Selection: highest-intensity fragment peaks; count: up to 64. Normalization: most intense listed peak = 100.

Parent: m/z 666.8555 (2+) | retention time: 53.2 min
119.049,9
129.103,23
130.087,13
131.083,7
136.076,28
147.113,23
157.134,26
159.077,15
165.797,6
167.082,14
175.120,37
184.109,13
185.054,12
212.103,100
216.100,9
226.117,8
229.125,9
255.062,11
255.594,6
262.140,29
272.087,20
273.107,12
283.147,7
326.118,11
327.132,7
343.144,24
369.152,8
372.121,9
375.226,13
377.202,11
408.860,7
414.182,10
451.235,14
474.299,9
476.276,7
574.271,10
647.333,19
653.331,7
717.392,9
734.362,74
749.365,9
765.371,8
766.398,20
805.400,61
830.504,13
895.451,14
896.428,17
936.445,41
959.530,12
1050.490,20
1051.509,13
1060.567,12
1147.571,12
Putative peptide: TGNTELDKVLDK
Probability: 99%
Molecular formula: C56H97N15O22
Explained intensity: 17%
Observed mass: 1331.696 Da
Fragment annotation:
* 147.113 = y1
* 262.140 = y2
* 375.226 = y3
* 474.299 = y4
* 830.504 = y7
* 959.530 = y8
* 159.077 = b2
* 129.103 = y1-H2O
* 130.087 = y1-NH3
* 131.083 = a2
Likely interfering peptide: ALPNMASGNVAMR (2+), giving y1 175.120, y6 647.333, y7 734.362, y8 805.400, y9 936.445, y10 1050.490

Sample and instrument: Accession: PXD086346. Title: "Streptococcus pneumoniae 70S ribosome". The sample is from Streptococcus pneumoniae TIGR4. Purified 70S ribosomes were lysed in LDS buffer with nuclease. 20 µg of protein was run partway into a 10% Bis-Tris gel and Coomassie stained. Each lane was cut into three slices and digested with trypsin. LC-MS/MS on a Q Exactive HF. The proteins underwent trypsin digestion. Measured on Q Exactive HF.